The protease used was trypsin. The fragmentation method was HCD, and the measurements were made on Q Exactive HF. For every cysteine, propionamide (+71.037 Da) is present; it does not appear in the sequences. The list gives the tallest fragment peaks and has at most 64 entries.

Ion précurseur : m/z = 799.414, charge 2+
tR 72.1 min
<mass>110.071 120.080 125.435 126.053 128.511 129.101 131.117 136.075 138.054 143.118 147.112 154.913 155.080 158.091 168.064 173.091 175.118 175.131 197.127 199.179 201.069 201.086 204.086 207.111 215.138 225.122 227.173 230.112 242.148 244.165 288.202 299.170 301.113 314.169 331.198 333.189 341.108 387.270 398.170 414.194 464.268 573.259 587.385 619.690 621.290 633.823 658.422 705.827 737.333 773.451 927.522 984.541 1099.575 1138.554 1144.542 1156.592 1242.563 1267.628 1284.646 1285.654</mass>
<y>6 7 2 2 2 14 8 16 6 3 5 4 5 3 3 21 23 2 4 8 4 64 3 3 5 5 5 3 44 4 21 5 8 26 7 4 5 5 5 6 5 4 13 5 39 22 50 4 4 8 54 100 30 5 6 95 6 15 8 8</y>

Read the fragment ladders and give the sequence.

For the precursor at m/z 799.414 in charge state 2+, the neutral mass is 1596.813 Da.

Beginning at water plus a proton (19.018), read the y ions from the C-terminus:
y1 175.118: +156.100 = R
y2 288.202: +113.084 = L/I
y3 387.270: +99.068 = V
y5 587.385: +200.115 = a gap (could be L/I + S, or T + V, in either order)
y6 658.422: +71.037 = A
y7 773.451: +115.029 = D
y9 927.522: +154.071 = a gap (could be G + P, in either order)
y10 984.541: +57.019 = G
y11 1099.575: +115.034 = D
y12 1156.592: +57.017 = G
y13 1284.646: +128.054 = Q
From the last y ion to the whole peptide (MH+): 313.17 = a stretch that the mass alone does not identify

The b series is read from the N-terminus and starts from a proton (1.007):
b2 201.086: +200.079 = a gap (could be A + E, in either order)
b3 314.169: +113.083 = L/I

The steps fix {200.079}LQGDG{154.071}DA{200.115}VLR, where a mass stands for residues that they leave open. I and L are not distinguished.

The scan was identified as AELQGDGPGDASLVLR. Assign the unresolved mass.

200.079: AE, 200.080 by calculation
154.071: PG, 154.074 by calculation
200.115: SL, 200.116 by calculation
Whole peptide: calculated 1596.811 Da, measured 1596.813.

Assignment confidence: 99%
Fragment matches:
| m/z | ion |
|---|---|
| 155.08 | internal GP |
| 158.09 | y1-NH3 |
| 173.09 | a2 |
| 175.12 | y1 |
| 201.09 | b2 |
| 242.15 | internal LQ |
| 288.20 | y2 |
| 299.17 | internal LQG |
| 301.11 | internal QGD |
| 314.17 | b3 |
| 387.27 | y3 |
| 414.19 | internal LQGD |
| 464.27 | y9^2 |
| 587.39 | y5 |
| 633.82 | y13-H2O^2 |
| 658.42 | y6 |
| 773.45 | y7 |
| 927.52 | y9 |
| 984.54 | y10 |
| 1099.58 | y11 |
| 1156.59 | y12 |
| 1267.63 | y13-NH3 |
| 1284.65 | y13 |
| 1285.65 | y13 M+1 |